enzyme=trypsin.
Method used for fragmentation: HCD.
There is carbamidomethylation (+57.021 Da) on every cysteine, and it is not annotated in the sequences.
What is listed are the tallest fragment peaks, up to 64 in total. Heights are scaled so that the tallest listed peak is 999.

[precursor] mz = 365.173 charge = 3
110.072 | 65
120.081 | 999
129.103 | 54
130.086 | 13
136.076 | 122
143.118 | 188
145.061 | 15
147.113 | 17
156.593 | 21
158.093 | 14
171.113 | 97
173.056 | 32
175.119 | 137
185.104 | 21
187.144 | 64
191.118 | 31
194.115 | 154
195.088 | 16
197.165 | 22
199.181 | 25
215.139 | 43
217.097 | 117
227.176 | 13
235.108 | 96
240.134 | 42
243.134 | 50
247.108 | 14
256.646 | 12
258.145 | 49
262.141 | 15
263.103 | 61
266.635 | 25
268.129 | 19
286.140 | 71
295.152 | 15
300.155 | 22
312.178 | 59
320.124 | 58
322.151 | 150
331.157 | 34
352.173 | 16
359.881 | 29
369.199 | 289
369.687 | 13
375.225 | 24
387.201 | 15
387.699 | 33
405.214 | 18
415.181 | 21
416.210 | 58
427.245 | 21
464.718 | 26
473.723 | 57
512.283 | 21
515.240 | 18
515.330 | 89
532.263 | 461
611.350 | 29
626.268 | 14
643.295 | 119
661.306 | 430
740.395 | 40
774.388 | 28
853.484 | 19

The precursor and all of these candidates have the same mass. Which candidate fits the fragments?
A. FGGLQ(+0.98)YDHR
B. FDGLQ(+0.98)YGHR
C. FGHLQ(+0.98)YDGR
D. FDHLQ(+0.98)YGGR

Answer B: FDGLQ(+0.98)YGHR. For the b and y ions, the match counts are 4 for A, 15 for B, 2 for C and 4 for D.

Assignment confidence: high, 99%
Matched peaks: imm(H) = 110.072; imm(F) = 120.081; imm(Y) = 136.076; int(GL-CO) = 143.118; int(DG-CO) = 145.061; y2 2+ = 156.593; y1-NH3 = 158.093; int(GL) = 171.113; int(DG) = 173.056; y1 = 175.119; y3 2+ = 185.104; int(GH) = 195.088; int(LQ(+0.98)-CO) = 215.139; a2 = 235.108; int(LQ(+0.98)) = 243.134; b2 = 263.103; y4 2+ = 266.635; int(DGL) = 286.140; y2-NH3 = 295.152; int(GLQ(+0.98)) = 300.155; y2 = 312.178; b3 = 320.124; y5 2+ = 331.157; y3-NH3 = 352.173; y3 = 369.199; y6 2+ = 387.699; int(DGLQ(+0.98)) = 415.181; y7 2+ = 416.210; y8-H2O 2+ = 464.718; y8 2+ = 473.723; y4-NH3 = 515.240; y4 = 532.263; y5 = 661.306; y6 = 774.388